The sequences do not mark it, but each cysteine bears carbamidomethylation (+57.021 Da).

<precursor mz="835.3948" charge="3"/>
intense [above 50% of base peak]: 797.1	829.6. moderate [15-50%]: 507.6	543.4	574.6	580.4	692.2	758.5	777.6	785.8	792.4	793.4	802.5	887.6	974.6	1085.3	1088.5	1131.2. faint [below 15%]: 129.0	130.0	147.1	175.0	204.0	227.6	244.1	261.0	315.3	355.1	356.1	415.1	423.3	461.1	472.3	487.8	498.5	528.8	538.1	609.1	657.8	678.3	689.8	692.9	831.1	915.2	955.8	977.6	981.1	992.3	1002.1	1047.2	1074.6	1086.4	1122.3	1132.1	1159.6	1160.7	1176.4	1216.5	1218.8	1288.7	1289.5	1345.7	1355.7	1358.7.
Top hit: EEREAEAQAAMEANSEGSLTRPK (confidence 99%)
PTMs: none
Backbone bonds with an ion: 11 of 22
Species: Mus musculus
Observed mass: 2503.163 Da
Fragment assignments: [(829.6, "precursor-H2O+++"), (543.4, "b10++"), (1131.2, "b21++"), (1088.5, "y10+"), (758.5, "y7+"), (580.4, "y11++"), (974.6, "y9+"), (887.6, "y8+"), (609.1, "b11++"), (981.1, "y19++"), (244.1, "y2+"), (1159.6, "y11+"), (1288.7, "y12+"), (1345.7, "b12+"), (487.8, "y9++"), (472.3, "b8++"), (1160.7, "y11+ isotope"), (1216.5, "b11+"), (147.1, "y1+"), (1289.5, "y12+ isotope")]

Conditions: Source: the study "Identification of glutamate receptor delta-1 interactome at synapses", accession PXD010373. Origin (species): Mus musculus. Recorded for this sample: strain: Swiss; material: brain synaptic membrane fraction; time: postnatal day 15; extract: immunoprecipitation, on-bead tryptic digest. Protein digestion was performed with trypsin. MS2 spectra: HCD, acquired on Orbitrap Fusion Lumos. Expect fragment mass errors of up to 0.5 m/z.